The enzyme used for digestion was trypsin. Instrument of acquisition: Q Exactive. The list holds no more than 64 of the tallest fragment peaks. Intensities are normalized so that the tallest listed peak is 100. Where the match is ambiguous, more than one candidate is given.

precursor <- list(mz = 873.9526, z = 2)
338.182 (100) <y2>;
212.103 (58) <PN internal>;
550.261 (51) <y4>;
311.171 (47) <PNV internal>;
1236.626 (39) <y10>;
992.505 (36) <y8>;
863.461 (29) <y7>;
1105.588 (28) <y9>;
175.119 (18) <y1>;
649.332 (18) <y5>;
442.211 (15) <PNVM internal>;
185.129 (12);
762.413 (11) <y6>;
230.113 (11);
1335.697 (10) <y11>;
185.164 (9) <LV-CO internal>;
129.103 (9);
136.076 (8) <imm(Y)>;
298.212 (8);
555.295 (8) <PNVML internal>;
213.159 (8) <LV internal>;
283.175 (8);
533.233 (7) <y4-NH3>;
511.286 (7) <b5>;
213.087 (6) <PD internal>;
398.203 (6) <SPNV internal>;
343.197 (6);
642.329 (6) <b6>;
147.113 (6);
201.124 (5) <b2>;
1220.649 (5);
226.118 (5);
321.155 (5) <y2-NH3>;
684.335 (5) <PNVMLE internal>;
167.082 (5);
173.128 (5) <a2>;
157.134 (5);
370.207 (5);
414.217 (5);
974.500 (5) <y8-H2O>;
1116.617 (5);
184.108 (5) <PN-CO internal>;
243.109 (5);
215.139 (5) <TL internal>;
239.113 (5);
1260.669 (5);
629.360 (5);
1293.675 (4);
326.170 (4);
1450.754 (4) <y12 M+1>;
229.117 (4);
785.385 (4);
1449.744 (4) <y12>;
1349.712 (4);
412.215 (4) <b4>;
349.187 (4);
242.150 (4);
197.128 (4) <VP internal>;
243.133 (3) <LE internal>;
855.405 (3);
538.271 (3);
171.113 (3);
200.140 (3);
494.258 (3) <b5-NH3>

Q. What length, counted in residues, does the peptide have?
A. The peptide has 15 residues.

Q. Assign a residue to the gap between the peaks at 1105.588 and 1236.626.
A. The peaks are 131.038 apart, matching methionine (M) with residue mass 131.040.

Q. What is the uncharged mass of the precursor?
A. From (m/z − 1.00728) × 2 we get 1745.891 Da.

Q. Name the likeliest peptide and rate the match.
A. LSPNVMLETLVPDYR
Reliability: 90%
Other contenders: nothing close

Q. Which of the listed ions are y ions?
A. y1, y2, y4, y5, y6, y7, y8, y9, y10, y11 and y12.

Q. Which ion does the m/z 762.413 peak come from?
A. Ion y6 is the peak at m/z 762.413: the last 6 residues (LVPDYR), charge 1+.

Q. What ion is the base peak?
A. m/z 338.182 corresponds to y2, i.e. the last 2 residues (YR), charge 1+.

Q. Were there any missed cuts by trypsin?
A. It has none.